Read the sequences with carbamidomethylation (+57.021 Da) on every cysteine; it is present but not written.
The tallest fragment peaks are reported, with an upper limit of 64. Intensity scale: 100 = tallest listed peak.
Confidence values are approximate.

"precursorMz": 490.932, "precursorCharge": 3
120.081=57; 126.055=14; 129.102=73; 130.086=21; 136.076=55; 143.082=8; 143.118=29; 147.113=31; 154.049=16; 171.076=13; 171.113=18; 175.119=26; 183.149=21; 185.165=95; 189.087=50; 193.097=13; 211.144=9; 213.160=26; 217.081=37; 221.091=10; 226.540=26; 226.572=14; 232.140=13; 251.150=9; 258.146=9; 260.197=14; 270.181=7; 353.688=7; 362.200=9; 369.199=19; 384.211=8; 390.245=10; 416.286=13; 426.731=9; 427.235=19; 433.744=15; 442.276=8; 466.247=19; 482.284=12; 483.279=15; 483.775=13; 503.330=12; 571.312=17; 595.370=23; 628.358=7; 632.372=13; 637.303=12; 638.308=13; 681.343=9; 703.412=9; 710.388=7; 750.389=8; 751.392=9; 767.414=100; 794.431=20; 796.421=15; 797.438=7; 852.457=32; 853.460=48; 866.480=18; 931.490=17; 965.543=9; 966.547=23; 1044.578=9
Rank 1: SELPLHIEIYEK
Confidence: 99%
Mods: none | Molecular formula: C68H107N15O21 | Monoisotopic mass: 1469.7766 Da | Matched intensity: 28% | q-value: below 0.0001 | Protein match: Ribulose-5-phosphate 4-epimerase-like epimerase or aldolase (Ferpe_0843, H9UBR6) | Organism: Fervidobacterium pennivorans | Peptide ends: one end was not made by the enzyme | Residues whose order the peaks leave open: S1-E2, E8-E11
Annotation:
m/z 129.102: y1-18
m/z 130.086: y1-17
m/z 136.076: imm(Y)
m/z 147.113: y1
m/z 189.087: a2
m/z 217.081: b2
m/z 258.146: y2-18
m/z 466.247: y7^2
m/z 571.312: y9^2
m/z 681.343: y5
m/z 703.412: internal PLHIEI
m/z 794.431: y6
m/z 931.490: y7
m/z 1044.578: y8

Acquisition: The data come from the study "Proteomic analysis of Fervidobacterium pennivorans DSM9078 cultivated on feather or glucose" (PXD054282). The analysed material came from Fervidobacterium pennivorans DSM 9078. Experimental condition: strain: DSM 9078; genome: CP003260. Proteins were digested with trypsin. Spectra from Orbitrap Exploris 480.